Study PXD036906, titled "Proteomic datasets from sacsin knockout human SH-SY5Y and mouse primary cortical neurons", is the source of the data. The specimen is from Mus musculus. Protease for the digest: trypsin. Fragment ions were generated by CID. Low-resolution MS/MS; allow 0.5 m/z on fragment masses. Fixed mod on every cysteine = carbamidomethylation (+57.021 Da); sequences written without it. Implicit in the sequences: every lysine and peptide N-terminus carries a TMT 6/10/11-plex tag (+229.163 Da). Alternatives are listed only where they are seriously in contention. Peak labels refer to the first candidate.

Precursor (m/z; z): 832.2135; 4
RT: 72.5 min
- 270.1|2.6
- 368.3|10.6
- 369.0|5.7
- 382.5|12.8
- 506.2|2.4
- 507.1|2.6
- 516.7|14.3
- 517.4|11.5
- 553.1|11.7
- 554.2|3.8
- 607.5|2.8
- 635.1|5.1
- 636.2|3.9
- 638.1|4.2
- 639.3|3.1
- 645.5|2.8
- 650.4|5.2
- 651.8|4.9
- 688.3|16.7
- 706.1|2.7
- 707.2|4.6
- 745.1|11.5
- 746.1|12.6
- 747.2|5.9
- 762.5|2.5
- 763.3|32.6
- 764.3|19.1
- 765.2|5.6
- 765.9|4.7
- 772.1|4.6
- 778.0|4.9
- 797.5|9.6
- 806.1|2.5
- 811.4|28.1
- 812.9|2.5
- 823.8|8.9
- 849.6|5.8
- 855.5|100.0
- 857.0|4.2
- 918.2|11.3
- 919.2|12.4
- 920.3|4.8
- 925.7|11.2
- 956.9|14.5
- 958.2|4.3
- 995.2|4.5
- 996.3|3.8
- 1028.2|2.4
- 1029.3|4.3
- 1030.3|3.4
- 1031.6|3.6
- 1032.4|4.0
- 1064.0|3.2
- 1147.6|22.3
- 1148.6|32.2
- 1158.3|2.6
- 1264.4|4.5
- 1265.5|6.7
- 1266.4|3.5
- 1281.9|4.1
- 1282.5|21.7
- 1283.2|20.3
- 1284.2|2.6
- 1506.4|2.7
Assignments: 956.9 -> y18 2+, 1147.6 -> y22 2+, 1282.5 -> y25 2+, 855.5 -> y25 3+, 925.7 -> y27 3+, 553.1 -> b3, 650.4 -> b4, 763.3 -> b5, 382.5 -> b5 2+, 1032.4 -> b8, 516.7 -> b8 2+, 1031.6 -> b18 2+, 688.3 -> b18 3+, 554.2 -> b3 13C, 764.3 -> b5 13C
Best candidate: VSHPLPGDPATLPATHLQPTAPLFPTAPPR
Reliability: 90%
PTMs: only the fixed ones
Elemental formula: C151[13C]4H242N39[15N]O41
Theoretical neutral mass: 3324.8186 Da
Precursor error: +1.9 ppm
Share of listed intensity explained: 48%
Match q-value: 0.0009
Protein match: Zinc finger and BTB domain containing 47 (Zbtb47, E9PZ11)
Protein positions: 696-725
Species: Mus musculus
Residues whose order the peaks leave open: V1-H3, P6-D8, P9-L12, P13-Q18, P19-R30